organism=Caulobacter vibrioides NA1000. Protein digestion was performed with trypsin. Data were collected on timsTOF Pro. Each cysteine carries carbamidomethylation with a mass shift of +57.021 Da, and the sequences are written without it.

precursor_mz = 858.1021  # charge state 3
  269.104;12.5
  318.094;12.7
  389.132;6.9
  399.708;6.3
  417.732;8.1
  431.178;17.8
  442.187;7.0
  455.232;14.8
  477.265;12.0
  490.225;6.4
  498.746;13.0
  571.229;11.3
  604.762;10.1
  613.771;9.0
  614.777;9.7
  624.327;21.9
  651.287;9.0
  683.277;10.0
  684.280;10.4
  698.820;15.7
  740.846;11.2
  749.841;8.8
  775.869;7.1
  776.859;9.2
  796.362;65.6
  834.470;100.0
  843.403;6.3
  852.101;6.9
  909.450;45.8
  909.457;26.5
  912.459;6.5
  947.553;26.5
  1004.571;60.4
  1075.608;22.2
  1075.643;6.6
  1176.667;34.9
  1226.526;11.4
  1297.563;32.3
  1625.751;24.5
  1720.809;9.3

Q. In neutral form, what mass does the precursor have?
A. It comes to 2571.284 Da, via (m/z − 1.00728) × 3.

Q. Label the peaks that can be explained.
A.
* 269.104 = b2
* 318.094 = internal-SDD
* 417.732 = y7++
* 431.178 = internal-ISDD
* 455.232 = b8++
* 477.265 = y4
* 498.746 = b9++
* 604.762 = b11-H2O++
* 613.771 = b11++
* 624.327 = y5
* 683.277 = b6
* 698.820 = b13++
* 775.869 = b15-H2O++
* 796.362 = b7
* 834.470 = y7
* 852.101 = precursor-H2O+++
* 909.450 = b8
* 947.553 = y8
* 1004.571 = y9
* 1075.608 = y10
* 1176.667 = y11
* 1226.526 = b11
* 1297.563 = b12
* 1625.751 = b16
* 1720.809 = b17-H2O

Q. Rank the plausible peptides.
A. HMPTDTIISDDAVTAGLPIFTQTK
Certainty: confident, 99%

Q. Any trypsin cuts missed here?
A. Zero.